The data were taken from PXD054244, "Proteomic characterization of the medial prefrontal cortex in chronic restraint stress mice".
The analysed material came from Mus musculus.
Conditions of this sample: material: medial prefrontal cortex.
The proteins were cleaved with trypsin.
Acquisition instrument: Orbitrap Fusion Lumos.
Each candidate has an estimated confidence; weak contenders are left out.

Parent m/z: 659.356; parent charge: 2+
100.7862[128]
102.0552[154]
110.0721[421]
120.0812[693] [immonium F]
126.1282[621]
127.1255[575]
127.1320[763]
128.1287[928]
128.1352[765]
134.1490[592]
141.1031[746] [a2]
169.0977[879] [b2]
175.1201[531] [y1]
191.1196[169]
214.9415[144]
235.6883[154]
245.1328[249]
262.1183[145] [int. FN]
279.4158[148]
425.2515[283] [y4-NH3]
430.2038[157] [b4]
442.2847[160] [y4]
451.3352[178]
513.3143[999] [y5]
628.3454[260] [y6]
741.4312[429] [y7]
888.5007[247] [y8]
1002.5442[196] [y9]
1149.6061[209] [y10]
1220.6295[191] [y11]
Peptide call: PAFNFLDAPAVR, 99%
Chemical formula: C62H92N16O16; Monoisotopic mass: 1316.6877 Da; Explained intensity: 51%; Bonds covered: 9 of 11; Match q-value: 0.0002; Protein: Pyruvate dehydrogenase E1 component subunit beta, mitochondrial (Pdhb, Q9D051); Residues: 313-324; Species: Mus musculus; Peptide ends: one end was not made by the enzyme; Residues whose order the peaks leave open: P9-V11